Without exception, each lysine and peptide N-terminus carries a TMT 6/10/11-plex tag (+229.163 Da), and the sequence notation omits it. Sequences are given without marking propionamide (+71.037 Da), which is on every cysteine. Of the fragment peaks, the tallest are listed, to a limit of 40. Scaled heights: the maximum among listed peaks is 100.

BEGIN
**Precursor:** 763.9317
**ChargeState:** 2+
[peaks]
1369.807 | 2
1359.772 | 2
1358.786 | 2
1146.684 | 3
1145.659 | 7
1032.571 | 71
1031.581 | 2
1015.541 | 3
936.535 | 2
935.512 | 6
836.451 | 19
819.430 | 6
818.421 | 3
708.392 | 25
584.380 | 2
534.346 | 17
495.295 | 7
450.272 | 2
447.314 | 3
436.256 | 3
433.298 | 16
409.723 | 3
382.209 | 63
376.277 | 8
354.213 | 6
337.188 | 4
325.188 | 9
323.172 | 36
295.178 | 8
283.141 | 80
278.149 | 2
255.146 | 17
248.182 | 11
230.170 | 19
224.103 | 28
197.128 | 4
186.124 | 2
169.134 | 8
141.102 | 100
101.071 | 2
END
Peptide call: no reliable match
Observed mass: 1525.849 Da

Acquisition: Source species: Mus musculus. The study asks how loss of fatty acid 2-hydroxylase (FA2H), the cause of spastic paraplegia 35, changes the protein make-up of central nervous system myelin. Brain myelin from wild-type and FA2H knockout mice aged 6, 13 and 17 months was compared by TMT-labelled quantitative proteomics. Sample conditions: material: brain myelin; mixed conditions: wild type and FA2H knockout at 6, 13 and 17 months. Digestion: trypsin. Instrument used: LTQ Orbitrap Velos. The peak lists were processed by MaxQuant, which moves fragments of known charge to their 1+ m/z.